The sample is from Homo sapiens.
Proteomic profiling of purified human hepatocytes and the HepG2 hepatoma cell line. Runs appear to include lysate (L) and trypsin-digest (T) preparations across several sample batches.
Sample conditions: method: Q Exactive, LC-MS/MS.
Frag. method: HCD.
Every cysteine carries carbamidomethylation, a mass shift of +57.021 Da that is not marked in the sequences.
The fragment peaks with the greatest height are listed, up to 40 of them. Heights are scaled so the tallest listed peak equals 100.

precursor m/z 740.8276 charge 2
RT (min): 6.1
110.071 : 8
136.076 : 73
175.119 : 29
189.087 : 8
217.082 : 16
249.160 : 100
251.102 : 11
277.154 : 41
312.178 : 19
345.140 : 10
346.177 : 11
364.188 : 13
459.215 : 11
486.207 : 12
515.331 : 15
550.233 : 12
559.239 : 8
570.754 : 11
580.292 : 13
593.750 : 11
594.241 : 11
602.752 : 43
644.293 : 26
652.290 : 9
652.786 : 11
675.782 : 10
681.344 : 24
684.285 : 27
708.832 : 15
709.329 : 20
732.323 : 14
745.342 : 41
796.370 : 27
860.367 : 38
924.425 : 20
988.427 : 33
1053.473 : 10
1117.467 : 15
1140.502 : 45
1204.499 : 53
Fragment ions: 249.160 [a2], 136.076 [imm. Y], 1204.499 [y10], 1140.502 [y10-CH4SO], 602.752 [y10++], 277.154 [b2], 745.342 [y6], 860.367 [y7], 988.427 [y8], 175.119 [y1], 796.370 [y7-CH4SO], 684.285 [y11++], 644.293 [y5], 681.344 [y6-CH4SO], 924.425 [y8-CH4SO], 709.329 [parent-CH4SO++ M+1], 312.178 [y2], 217.082 [int. SE], 708.832 [parent-CH4SO++], 1117.467 [y9], 364.188 [b3], 580.292 [y5-CH4SO], 486.207 [y8-NH3++], 550.233 [y9-H2O++], 346.177 [b3-H2O], 570.754 [y10-CH4SO++], 594.241 [y10-NH3++], 459.215 [y3], 593.750 [y10-H2O++], 251.102 [int. YS], 1053.473 [y9-CH4SO], 345.140 [int. SEQ], 652.290 [y11-CH4SO++], 189.087 [int. SE-CO], 110.071 [imm. H], 559.239 [y9++]
Match: IYSEQDTGQM[Oxidation]HR - firm, 99%
Elemental formula: C60H93N19O23S
Calculated mass: 1479.6412 Da
Intensity explained: 95%
Cleavages seen: 10 of 11
Protein: Pyruvate carboxylase, mitochondrial (PC, P11498)
Protein positions: 66-77
Taxon: Homo sapiens
Measured neutral mass: 1479.641 Da
Order not shown by the fragments: G8-Q9